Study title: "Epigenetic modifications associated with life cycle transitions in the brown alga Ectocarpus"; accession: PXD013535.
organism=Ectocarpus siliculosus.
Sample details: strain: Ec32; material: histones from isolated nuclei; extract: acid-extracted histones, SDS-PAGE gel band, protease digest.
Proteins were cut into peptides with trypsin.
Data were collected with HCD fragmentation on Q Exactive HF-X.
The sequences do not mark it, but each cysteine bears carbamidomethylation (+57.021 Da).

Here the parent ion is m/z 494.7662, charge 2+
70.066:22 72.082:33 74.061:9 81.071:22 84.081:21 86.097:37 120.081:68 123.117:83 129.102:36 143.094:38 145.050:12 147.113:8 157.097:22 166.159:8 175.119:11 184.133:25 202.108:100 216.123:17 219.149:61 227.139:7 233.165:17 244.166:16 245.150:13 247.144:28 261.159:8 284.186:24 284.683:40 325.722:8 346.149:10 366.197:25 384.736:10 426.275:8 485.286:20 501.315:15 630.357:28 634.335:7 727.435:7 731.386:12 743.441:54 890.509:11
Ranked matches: {"GVTPFGWPK": "80%", "anything else": "20%"}
Fragment ions:
- 147.11: y1
- 244.17: y2
- 634.34: y5
- 731.39: y6
- 366.20: y6(2+)
- 157.10: b2
- 227.14: y2-NH3
- 129.10: a2
- 70.07: imm P
- 72.08: imm V
- 74.06: imm T
- 84.08: imm K-NH3
- 120.08: imm F